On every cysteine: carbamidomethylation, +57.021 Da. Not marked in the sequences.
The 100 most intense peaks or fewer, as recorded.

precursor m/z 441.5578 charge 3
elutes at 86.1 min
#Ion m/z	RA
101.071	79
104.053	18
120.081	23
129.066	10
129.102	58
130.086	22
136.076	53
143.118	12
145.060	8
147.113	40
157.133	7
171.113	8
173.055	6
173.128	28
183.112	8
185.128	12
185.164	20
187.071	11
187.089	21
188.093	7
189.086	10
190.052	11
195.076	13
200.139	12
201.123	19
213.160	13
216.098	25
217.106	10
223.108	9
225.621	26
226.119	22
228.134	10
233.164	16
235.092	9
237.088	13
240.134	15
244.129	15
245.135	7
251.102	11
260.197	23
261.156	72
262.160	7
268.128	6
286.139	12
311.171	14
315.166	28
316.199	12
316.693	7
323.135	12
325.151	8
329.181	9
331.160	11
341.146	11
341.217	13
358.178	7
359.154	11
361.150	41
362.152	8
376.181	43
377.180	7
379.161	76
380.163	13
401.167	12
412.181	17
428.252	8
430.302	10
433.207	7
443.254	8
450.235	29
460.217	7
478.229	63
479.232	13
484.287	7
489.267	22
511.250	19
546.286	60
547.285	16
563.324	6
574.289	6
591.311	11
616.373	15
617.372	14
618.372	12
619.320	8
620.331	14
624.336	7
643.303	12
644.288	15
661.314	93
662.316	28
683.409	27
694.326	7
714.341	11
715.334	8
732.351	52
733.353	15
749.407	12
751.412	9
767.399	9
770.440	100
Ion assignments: 147.113 y1 +K, 261.156 y2 +N, 376.181 y3 +D, 489.267 y4 +L, 245.135 y4++, 546.286 y5 +G, 661.314 y6 +N[Deamidated], 331.160 y6++, 732.351 y7 +A, 251.102 b2 +YS, 379.161 b3 +Q, 478.229 b4 +V, 591.311 b5 +L, 129.102 y1-H2O, 130.086 y1-NH3, 244.129 y2-NH3, 359.154 y3-NH3, 643.303 y6-H2O, 644.288 y6-NH3, 714.341 y7-H2O, 361.150 b3-H2O, 460.217 b4-H2O, 574.289 b5-NH3, 223.108 a2, 450.235 a4, 143.118 int(GL-CO), 145.060 int(N[Deamidated]G-CO), 157.133 int(LA-CO), 171.113 int(GL), 173.055 int(N[Deamidated]G), 185.128 int(LA), 185.164 int(VL-CO), 187.071 int(AN[Deamidated]), 200.139 int(QV-CO), 213.160 int(VL), 216.098 int(SQ), 228.134 int(QV), 286.139 int(N[Deamidated]GL), 315.166 int(SQV), 341.217 int(QVL), 401.167 int(N[Deamidated]GLD), 428.252 int(SQVL), 101.071 immonium Q, 136.076 immonium Y, 262.160 y2 isotope, 362.152 b3-H2O isotope, 377.180 y3 isotope, 380.163 b3 isotope, 479.232 b4 isotope, 547.285 y5 isotope, 662.316 y6 isotope, 733.353 y7 isotope
ID: YSQVLAN[Deamidated]GLDNK
ID confidence: 99%
Modifications: deamidation on N7 | Theoretical neutral mass: 1321.6514 Da | Backbone bonds with an ion: 10 of 11 | Taxon: Homo sapiens

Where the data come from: The origin of the sample is Homo sapiens. Experimental condition: material: colorectal tissue, microdissected cells (FFPE); clinical group: adenoma. The protein sample was treated with trypsin for digestion. Method used for fragmentation: HCD.